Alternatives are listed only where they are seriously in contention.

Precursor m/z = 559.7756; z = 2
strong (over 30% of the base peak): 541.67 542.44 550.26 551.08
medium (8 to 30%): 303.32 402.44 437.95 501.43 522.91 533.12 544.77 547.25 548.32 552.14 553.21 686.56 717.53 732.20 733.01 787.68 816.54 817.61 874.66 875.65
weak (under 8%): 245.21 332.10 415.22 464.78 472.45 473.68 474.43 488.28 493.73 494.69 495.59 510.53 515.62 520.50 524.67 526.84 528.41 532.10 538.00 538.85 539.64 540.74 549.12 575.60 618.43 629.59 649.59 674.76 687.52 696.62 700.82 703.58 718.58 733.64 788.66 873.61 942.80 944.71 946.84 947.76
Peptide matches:
1. DESTGQVVGAR 99%
Mods: none
Precursor mass error: +0.3 ppm
Explained intensity: 39%
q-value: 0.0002
Stretches of unproven order: D1-E2
Assigned peaks: 245.21 = b2+ | 303.32 = y3+ | 402.44 = y4+ | 415.22 = b4-H2O+ | 437.95 = y9++ | 501.43 = y5+ | 551.08 = precursor-H2O++ | 618.43 = b6+ | 629.59 = y6+ | 686.56 = y7+ | 717.53 = b7+ | 718.58 = b7+ M+1 | 787.68 = y8+ | 788.66 = y8+ M+1 | 816.54 = b8+ | 873.61 = b9+ | 874.66 = y9+ | 875.65 = y9+ M+1 | 944.71 = b10+

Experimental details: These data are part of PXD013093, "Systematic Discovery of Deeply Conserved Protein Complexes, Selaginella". The origin of the sample is Selaginella moellendorffii. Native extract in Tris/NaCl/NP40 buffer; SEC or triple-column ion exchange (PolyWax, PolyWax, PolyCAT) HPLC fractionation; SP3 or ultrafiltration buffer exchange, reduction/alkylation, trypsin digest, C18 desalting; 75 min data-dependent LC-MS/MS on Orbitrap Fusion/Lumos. Sample conditions: run type: fraction series; material: green tissue; extract: native protein extract, size exclusion chromatography; fraction: SEC fraction 06. Proteolytic enzyme: trypsin. Instrument: Orbitrap Fusion Lumos. Expect fragment mass errors of up to 0.5 m/z.